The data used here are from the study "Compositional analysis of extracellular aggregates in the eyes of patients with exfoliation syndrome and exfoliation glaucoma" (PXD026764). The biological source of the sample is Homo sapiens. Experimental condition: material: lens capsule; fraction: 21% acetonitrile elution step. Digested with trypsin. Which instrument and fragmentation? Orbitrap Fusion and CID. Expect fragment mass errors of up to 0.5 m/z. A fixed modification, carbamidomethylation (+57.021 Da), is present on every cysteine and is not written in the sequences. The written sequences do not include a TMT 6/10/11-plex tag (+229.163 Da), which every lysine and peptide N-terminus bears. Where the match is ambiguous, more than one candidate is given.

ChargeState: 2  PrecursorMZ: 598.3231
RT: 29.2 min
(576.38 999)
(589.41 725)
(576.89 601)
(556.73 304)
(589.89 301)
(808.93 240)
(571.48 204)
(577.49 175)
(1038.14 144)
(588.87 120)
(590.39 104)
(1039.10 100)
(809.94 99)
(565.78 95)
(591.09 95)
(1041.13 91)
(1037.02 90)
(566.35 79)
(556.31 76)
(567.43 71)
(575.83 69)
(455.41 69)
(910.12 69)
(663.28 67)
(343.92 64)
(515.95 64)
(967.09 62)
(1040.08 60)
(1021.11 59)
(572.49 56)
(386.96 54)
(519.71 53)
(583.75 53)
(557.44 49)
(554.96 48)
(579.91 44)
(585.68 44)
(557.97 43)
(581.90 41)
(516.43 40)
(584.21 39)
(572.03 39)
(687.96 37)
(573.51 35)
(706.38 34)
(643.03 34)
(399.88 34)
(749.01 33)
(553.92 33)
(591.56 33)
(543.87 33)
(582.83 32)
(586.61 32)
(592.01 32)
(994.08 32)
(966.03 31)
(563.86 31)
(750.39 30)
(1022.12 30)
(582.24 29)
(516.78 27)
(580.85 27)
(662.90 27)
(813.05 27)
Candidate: no reliable match